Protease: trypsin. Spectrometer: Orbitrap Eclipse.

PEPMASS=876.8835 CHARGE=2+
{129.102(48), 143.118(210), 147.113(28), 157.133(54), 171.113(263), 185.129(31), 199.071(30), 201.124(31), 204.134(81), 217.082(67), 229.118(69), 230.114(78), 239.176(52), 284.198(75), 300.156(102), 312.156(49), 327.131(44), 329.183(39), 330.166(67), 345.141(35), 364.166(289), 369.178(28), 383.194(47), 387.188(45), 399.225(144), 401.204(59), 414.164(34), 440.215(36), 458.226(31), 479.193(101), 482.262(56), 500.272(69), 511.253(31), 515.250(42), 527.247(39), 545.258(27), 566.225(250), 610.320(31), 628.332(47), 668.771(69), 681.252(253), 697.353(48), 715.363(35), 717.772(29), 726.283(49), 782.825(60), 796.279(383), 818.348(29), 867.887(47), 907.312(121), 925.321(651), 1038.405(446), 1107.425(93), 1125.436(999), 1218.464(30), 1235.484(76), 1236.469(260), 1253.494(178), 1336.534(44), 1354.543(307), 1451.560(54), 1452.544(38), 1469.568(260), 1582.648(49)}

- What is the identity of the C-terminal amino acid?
  Lysine, symbol K.

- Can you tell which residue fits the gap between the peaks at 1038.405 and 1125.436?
  They sit 87.031 apart, and that matches serine (S) (residue mass 87.032).

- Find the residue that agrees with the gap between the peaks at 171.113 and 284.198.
  The gap is 113.085, which matches leucine or isoleucine (L/I), residue mass 113.084.

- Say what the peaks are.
  129.102 is y(1)-H2O; 143.118 is a(2); 147.113 is y(1); 157.133 is int AL-CO; 171.113 is b(2); 185.129 is int AL; 199.071 is int DT-H2O; 201.124 is int SL; 204.134 is y(2); 217.082 is int DT; 229.118 is int LD; 230.114 is int TQ; 284.198 is b(3); 300.156 is int ALD; 312.156 is int LDT-H2O; 327.131 is int DTQ-H2O; 329.183 is int QSL; 330.166 is int LDT; 345.141 is int DTQ; 364.166 is y(3); 399.225 is b(4); 401.204 is int ALDT; 458.226 is int LDTQ; 479.193 is y(4); 482.262 is b(5)-H2O; 500.272 is b(5); 566.225 is y(5); 610.320 is b(6)-H2O; 628.332 is b(6); 668.771 is y(12)-H2O 2+; 681.252 is y(6); 697.353 is b(7)-H2O; 715.363 is b(7); 726.283 is y(13)-H2O 2+; 782.825 is y(14)-H2O 2+; 796.279 is y(7); 818.348 is y(15)-H2O 2+; 867.887 is precursor-H2O 2+; 907.312 is y(8)-H2O; 925.321 is y(8); 1038.405 is y(9); 1107.425 is y(10)-H2O; 1125.436 is y(10); 1235.484 is y(11)-H2O; 1236.469 is y(11)-NH3; 1253.494 is y(11); 1336.534 is y(12)-H2O; 1354.543 is y(12); 1451.560 is y(13)-H2O; 1452.544 is y(13)-NH3; 1469.568 is y(13); 1582.648 is y(14)

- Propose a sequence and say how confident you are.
  VALDTQSLEDDSDC[Carbamidomethyl]GK, secure

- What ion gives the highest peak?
  m/z 1125.436, ion y(10), the last 10 residues (SLEDDSDCGK), charge 1+.

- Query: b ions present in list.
  b2, b3, b4, b5, b6 and b7.

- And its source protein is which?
  Tripeptidyl-peptidase 2 (KIW84_065364, A0A9D5A9N1, Pisum sativum), residues 311 to 326.

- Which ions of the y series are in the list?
  y1, y2, y3, y4, y5, y6, y7, y8, y9, y10, y11, y12, y13 and y14.